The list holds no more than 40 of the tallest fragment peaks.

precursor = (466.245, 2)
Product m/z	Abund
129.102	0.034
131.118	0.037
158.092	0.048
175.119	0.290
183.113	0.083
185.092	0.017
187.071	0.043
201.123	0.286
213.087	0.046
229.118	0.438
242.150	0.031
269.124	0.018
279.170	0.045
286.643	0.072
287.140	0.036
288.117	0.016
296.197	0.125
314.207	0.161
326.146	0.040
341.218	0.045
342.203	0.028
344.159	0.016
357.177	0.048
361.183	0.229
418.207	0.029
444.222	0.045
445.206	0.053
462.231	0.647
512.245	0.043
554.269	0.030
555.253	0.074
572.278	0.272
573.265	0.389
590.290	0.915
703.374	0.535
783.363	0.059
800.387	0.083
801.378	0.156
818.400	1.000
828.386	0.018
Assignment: LN[+0.9840]LQTGER (99%)
PTMs: deamidation on N2
Theoretical neutral mass: 930.4771 Da
Bonds covered: 6 of 7
Source protein: Nucleotide exchange factor SIL1 (SIL1, Q9H173)
Protein positions: 93-100
Protein's organism: Homo sapiens
Residues the ladder does not order: G6-E7
Assignments: 175.119 y1 +R, 361.183 y3 +GE, 462.231 y4 +T, 590.290 y5 +Q, 703.374 y6 +L, 818.400 y7 +N[+0.9840], 229.118 b2 +LN[+0.9840], 342.203 b3 +L, 158.092 y1-NH3, 344.159 y3-NH3, 444.222 y4-H2O, 445.206 y4-NH3, 572.278 y5-H2O, 573.265 y5-NH3, 286.643 y5-H2O²⁺, 800.387 y7-H2O, 801.378 y7-NH3, 201.123 a2, 314.207 a3, 187.071 internal GE, 242.150 internal LQ, 288.117 internal TGE, 357.177 internal N[+0.9840]LQ

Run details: Sampled organism(s): Homo sapiens. Proteolysis: trypsin. Spectra were acquired by HCD fragmentation.